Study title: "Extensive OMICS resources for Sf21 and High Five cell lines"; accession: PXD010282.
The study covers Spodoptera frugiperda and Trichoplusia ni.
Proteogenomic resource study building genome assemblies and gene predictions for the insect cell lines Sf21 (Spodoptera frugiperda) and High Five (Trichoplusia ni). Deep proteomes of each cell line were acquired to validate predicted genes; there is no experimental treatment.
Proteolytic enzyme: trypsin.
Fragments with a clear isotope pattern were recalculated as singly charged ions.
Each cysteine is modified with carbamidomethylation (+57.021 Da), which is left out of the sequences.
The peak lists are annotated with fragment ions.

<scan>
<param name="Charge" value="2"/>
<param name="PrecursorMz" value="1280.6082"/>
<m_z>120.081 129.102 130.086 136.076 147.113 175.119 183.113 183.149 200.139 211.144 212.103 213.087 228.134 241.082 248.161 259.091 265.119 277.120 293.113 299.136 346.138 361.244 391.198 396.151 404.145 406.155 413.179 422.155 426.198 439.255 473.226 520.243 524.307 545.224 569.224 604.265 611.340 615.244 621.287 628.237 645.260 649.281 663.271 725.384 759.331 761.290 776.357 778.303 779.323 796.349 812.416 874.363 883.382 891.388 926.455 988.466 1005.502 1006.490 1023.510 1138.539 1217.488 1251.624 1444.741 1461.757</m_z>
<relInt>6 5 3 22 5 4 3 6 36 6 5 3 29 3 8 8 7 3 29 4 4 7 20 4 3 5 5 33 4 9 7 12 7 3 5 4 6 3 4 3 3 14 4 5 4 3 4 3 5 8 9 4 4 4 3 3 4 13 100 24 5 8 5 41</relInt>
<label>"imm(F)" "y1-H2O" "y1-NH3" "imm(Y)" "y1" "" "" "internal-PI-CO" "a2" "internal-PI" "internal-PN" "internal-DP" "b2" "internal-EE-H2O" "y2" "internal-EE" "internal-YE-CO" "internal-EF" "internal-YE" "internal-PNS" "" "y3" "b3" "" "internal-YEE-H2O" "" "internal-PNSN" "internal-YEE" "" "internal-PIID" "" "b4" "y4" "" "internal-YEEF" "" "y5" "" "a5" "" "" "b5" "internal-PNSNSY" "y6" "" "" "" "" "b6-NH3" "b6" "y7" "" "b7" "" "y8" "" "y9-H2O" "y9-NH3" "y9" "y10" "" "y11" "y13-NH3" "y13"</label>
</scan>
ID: NIYEEFSSEPIIDPNSNSYLTK
Certainty: almost certain
Next best: none
Calculated mass: 2559.2017 Da
Precursor error: +0.1 ppm